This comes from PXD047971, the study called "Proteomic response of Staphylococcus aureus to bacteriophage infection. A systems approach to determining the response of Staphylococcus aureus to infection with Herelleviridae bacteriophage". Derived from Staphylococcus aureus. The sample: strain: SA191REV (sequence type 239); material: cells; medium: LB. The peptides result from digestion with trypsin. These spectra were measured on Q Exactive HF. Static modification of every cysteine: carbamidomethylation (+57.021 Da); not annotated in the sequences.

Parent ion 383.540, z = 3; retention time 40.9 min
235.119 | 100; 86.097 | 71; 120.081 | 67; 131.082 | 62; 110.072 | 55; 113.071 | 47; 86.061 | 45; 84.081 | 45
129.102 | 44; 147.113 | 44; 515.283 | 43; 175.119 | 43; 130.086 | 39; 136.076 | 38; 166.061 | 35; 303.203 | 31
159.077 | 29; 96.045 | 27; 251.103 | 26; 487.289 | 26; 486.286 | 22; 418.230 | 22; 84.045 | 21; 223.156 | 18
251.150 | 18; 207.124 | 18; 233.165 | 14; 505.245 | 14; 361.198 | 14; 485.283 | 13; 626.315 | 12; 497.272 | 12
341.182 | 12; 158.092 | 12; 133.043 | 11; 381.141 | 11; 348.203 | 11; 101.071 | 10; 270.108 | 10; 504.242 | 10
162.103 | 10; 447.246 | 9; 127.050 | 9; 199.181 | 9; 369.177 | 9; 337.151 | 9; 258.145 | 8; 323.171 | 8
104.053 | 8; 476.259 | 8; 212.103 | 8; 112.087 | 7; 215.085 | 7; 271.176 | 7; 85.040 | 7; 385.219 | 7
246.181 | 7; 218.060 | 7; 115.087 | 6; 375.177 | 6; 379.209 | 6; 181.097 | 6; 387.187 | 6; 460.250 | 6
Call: GTPHIQPN(deam)GVK - 0.99
Formula: C50H81N15O16
Theoretical neutral mass: 1147.5986 Da
Backbone bonds with an ion: 7 of 10
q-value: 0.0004
Stretches of unproven order: G1-T2, H4-Q6
Ion assignments: 147.113 is y1, 246.181 is y2, 303.203 is y3, 418.230 is y4, 515.283 is y5, 258.145 is y5++, 447.246 is y8++, 159.077 is b2, 129.102 is y1-H2O, 130.086 is y1-NH3, 626.315 is y6-NH3, 375.177 is b4-H2O, 131.082 is a2, 270.108 is int(PN(deam)G), 348.203 is int(PHI), 369.177 is int(PN(deam)GV), 379.209 is int(HIQ), 476.259 is int(PHIQ), 84.045 is imm Q-NH3, 84.081 is imm K-NH3, 86.097 is imm L/I, 101.071 is imm Q, 110.072 is imm H